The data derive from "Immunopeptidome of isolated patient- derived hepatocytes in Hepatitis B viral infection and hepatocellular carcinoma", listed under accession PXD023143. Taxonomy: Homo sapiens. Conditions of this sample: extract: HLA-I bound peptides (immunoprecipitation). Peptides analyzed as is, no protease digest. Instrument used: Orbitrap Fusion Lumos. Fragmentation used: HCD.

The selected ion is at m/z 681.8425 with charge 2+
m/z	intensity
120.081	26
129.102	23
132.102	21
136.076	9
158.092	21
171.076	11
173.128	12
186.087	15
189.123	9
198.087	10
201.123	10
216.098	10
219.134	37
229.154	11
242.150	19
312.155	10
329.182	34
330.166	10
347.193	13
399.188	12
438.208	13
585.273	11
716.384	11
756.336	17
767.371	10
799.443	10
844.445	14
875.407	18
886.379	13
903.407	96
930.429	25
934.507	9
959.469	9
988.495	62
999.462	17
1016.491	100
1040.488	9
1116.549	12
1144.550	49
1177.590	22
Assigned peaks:
132.102: y1 +L
219.134: y2 +S
347.193: y3 +Q
934.507: y8
1177.590: y10 +DQ
186.087: b2 +NA
585.273: b5 +DQR
756.336: b7 +NG
903.407: b8 +F
1016.491: b9 +I
1144.550: b10 +Q
201.123: y2-H2O
329.182: y3-H2O
330.166: y3-NH3
886.379: b8-NH3
999.462: b9-NH3
158.092: a2
875.407: a8
988.495: a9
1116.549: a10
198.087: int QS-H2O
216.098: int QS
242.150: int IQ
120.081: Imm-F
Best candidate: NADQRNGFIQSL (prob. 99%)
Monoisotopic mass: 1361.6688 Da
Bond coverage: 8 of 11
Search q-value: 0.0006
Source protein: Immunoglobulin G-binding protein A (spa, P38507)
Location: 57-68
Precursor neutral mass: 1361.670 Da
Order taken from the database: N1-A2, D3-Q4, N6-G7